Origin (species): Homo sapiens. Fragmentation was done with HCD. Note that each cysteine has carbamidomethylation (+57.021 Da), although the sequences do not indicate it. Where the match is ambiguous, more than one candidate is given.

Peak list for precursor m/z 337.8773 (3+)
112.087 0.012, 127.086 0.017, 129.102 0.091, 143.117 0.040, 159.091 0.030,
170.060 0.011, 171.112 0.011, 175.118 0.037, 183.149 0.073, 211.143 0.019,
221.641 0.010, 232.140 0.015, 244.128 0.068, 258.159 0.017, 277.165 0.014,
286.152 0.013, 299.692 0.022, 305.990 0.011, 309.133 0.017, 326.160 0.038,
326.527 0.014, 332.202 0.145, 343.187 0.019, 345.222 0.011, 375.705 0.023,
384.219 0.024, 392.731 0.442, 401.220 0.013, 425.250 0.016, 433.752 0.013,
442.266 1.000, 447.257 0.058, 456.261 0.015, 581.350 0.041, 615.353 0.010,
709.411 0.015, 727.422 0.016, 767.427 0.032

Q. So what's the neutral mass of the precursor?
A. 1010.610 Da. Working: subtract the proton mass 1.00728 from the m/z, then multiply by 3.

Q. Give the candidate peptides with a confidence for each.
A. KVWRPLGR, very strong

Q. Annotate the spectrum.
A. y1 at 175.12, y2 at 232.14, y3 at 345.22, y4^2+ at 221.64, y5^2+ at 299.69, y6^2+ at 392.73, y7^2+ at 442.27, y4-NH3 at 425.25, y5-NH3 at 581.35, y6-NH3 at 767.43, y6-NH3^2+ at 384.22, y7-NH3^2+ at 433.75, b2-NH3 at 211.14, b4-NH3^2+ at 277.17, precursor-NH3^3+ at 332.20, int LG-CO at 143.12, int LG at 171.11, int VW-CO at 258.16, int VW at 286.15, int WR at 343.19, imm(R-NH3) at 112.09, imm(W) at 159.09